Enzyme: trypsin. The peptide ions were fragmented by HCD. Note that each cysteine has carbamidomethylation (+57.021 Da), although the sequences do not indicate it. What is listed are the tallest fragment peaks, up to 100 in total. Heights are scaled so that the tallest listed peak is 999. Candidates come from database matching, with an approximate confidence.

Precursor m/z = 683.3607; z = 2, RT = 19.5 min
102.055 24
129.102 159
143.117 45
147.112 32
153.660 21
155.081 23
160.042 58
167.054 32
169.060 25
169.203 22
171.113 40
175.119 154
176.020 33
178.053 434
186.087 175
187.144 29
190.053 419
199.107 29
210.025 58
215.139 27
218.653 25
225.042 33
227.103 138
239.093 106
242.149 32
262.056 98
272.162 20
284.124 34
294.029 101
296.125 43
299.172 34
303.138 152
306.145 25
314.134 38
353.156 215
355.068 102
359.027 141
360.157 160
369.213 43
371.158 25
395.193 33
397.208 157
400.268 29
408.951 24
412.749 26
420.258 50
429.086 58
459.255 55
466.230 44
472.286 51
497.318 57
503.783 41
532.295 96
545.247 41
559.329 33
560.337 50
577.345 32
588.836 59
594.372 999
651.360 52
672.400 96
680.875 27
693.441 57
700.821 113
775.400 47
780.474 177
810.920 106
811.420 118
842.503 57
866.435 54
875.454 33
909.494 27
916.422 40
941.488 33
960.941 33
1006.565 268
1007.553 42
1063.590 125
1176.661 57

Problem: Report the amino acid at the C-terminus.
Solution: Arginine, symbol R.

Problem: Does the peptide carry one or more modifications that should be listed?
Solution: Yes, modified as follows: acetylation on the N-terminus and oxidation on M1.

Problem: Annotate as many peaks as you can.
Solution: 175.119 [y1] | 400.268 [y3] | 497.318 [y4] | 594.372 [y5] | 693.441 [y6] | 780.474 [y7] | 1006.565 [y9] | 503.783 [y9++] | 1063.590 [y10] | 532.295 [y10++] | 1176.661 [y11] | 588.836 [y11++] | 190.053 [b1] | 303.138 [b2] | 360.157 [b3] | 577.345 [y5-NH3] | 651.360 [prec-CH4SO++] | 143.117 [internal-LG-CO] | 155.081 [internal-GP] | 171.113 [internal-LG] | 199.107 [internal-PE-CO] | 227.103 [internal-PE] | 284.124 [internal-GPE] | 296.125 [internal-PES-H2O] | 314.134 [internal-PES] | 371.158 [internal-GPES] | 397.208 [internal-LGPE] | 420.258 [internal-PPPK] | 102.055 [imm E]

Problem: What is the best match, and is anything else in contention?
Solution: [+42.0106]-M[+15.9949]LGPESVPPPKR 0.99

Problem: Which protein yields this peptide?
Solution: MYG1 exonuclease (MYG1, Q9HB07), residues 25 to 36.